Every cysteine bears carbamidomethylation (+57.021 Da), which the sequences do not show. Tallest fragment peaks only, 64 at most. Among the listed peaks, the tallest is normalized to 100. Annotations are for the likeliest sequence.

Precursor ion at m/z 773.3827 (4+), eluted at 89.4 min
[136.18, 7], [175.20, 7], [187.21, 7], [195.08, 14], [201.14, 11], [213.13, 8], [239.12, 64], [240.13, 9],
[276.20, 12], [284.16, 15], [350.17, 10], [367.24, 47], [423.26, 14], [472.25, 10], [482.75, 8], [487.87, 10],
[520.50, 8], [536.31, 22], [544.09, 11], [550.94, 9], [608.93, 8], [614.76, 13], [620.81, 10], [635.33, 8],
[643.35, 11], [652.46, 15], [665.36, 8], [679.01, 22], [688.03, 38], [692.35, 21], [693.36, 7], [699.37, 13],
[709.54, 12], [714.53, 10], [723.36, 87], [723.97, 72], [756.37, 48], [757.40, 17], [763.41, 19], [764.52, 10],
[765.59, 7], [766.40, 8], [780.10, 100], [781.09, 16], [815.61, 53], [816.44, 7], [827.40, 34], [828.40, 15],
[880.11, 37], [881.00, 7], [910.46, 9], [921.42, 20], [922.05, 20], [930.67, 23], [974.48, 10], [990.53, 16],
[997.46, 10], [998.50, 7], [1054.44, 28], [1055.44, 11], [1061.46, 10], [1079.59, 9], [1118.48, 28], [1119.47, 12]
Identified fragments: y(1) +R at 175.20 | y(2) +T at 276.20 | y(3) +M[Oxidation] at 423.26 | y(4) +L at 536.31 | y(5) +Y at 699.37 | y(6) +G at 756.37 | y(7) +A at 827.40 | y(8) +M[Oxidation] at 974.48 | y(8)^2 at 487.87 | y(9) +S at 1061.46 | y(10) +G at 1118.48 | y(29)^3 at 997.46 | b(2) +TH at 239.12 | b(3) +Q at 367.24 | b(12)^2 at 608.93 | b(13)^2 +S at 652.46 | b(14)^2 +A at 688.03 | b(15)^2 +A at 723.36 | b(16)^2 +L at 780.10 | b(16)^3 at 520.50 | b(17)^2 +A at 815.61 | b(18)^2 +E at 880.11 | b(19)^2 +T at 930.67 | b(7)-H2O at 763.41 | b(15)-H2O^2 at 714.53 | b(19)-H2O^2 at 921.42 | b(3)-NH3 or y(5)^2 at 350.17 | immonium Y at 136.18 | y(6) M+1 at 757.40 | b(7)-H2O M+1 at 764.52 | y(7) M+1 at 828.40 | y(10) M+1 at 1119.47
Top candidate: THQPFGLLHGGASAALAETLGSM[Oxidation]AGYLM[Oxidation]TR, probability 0.99
Modifications: oxidation on M23 and oxidation on M28
Molecular formula: C134H212N38O42S2
Monoisotopic mass: 3089.5063 Da
Precursor error: -1.5 ppm
Matched intensity: 65%
Cleavages seen: 21 of 29
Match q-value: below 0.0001
Neutral mass: 3089.502 Da
Residues whose order the peaks leave open: P4-A12

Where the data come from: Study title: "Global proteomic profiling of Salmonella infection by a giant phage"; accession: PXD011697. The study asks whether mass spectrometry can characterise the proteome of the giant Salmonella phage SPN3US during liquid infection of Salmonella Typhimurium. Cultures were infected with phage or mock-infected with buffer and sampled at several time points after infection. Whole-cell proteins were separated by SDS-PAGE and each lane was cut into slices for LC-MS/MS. The digesting enzyme was trypsin. Analysis was carried out on Orbitrap Fusion Lumos. Fragment m/z values are accurate only to about 0.5.